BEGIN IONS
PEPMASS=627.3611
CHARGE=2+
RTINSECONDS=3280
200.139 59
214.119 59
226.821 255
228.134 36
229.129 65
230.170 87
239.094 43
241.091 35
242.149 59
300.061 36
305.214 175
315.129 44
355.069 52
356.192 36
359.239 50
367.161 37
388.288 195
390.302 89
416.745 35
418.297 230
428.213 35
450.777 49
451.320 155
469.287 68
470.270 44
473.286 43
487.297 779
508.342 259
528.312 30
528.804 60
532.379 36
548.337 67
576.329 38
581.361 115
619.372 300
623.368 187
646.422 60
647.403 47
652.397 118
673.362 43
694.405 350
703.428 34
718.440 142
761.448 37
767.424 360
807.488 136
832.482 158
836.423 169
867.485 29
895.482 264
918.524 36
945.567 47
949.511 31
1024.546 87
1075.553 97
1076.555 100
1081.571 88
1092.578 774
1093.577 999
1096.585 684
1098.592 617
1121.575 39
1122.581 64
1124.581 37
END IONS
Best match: (tmtpro)-IYADQLAR
Confidence: very strong
Next best: none in contention
Formula: C50[13C]7H93N13[15N]2O16 | Precursor error: -1.9 ppm | Intensity explained: 28% | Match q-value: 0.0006 | Protein's organism: Bdellovibrio bacteriovorus | Precursor neutral mass: 1252.708 Da
Peak assignments: y3 = 359.239; y4 = 487.297; y6 = 673.362; y7 = 836.423; b1 = 418.297; b2 = 581.361; b3 = 652.397; b4 = 767.424; b5 = 895.482; y2-NH3 = 229.129; y4-H2O = 469.287; y4-NH3 = 470.270; a1 = 390.302; a5 = 867.485; internal-ADQ = 315.129; internal-ADQL = 428.213; intact tag = 305.214

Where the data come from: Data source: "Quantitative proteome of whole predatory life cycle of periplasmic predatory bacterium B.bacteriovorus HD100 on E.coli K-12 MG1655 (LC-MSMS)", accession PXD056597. Taxonomy: Bdellovibrio bacteriovorus HD100. Sample details: strain: HD100 and K-12 MG1655; material: cell pellet; genotype: wild type; medium: Ca/HEPES buffer. The protease here was trypsin. These spectra were measured on Orbitrap Fusion Lumos.